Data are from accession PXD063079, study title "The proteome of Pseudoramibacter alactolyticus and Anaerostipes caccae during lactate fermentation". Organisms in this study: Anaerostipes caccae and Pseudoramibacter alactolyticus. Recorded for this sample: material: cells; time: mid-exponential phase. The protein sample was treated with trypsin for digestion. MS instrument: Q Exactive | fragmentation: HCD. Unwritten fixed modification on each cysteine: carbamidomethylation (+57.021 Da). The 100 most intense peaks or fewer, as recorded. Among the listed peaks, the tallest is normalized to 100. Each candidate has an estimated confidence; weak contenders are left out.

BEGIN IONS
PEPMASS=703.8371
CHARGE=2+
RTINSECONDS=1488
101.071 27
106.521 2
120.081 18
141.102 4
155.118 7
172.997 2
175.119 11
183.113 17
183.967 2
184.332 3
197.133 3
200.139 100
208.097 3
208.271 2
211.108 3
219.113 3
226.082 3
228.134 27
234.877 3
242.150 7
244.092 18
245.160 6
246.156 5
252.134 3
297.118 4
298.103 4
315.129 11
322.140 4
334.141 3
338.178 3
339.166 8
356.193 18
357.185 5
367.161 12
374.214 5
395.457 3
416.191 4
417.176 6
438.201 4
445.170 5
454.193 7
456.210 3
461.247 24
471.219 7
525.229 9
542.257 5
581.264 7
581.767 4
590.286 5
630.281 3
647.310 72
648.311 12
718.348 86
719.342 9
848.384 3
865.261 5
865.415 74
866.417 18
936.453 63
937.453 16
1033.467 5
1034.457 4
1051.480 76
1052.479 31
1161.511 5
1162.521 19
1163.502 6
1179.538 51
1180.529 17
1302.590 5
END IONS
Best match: NLQDAFAGESQAR
Probability: 99%
Calculated mass: 1405.6586 Da | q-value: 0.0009 | Protein: Rubrerythrin (HMP0721_1894, E6MIQ9) | Location: 20-32 | Species: Pseudoramibacter alactolyticus
What each peak is:
| m/z | ion |
|---|---|
| 175.119 | y1 |
| 246.156 | y2 |
| 374.214 | y3 |
| 461.247 | y4 |
| 590.286 | y5 |
| 647.310 | y6 |
| 718.348 | y7 |
| 865.415 | y8 |
| 936.453 | y9 |
| 1051.480 | y10 |
| 1179.538 | y11 |
| 228.134 | b2 |
| 356.193 | b3 |
| 471.219 | b4 |
| 542.257 | b5 |
| 1033.467 | b10 |
| 1161.511 | b11 |
| 357.185 | y3-NH3 |
| 630.281 | y6-NH3 |
| 848.384 | y8-NH3 |
| 1034.457 | y10-NH3 |
| 1162.521 | y11-NH3 |
| 581.264 | y11-H2O^2 |
| 211.108 | b2-NH3 |
| 338.178 | b3-H2O |
| 339.166 | b3-NH3 |
| 454.193 | b4-NH3 |
| 525.229 | b5-NH3 |
| 200.139 | a2 |
| 219.113 | int(AF) |
| 242.150 | int(LQ) |
| 244.092 | int(QD) |
| 315.129 | int(QDA) |
| 334.141 | int(DAF) |
| 101.071 | Imm-Q |
| 120.081 | Imm-F |
| 581.767 | y11-H2O^2 isotope |
| 648.311 | y6 isotope |
| 866.417 | y8 isotope |
| 937.453 | y9 isotope |
| 1052.479 | y10 isotope |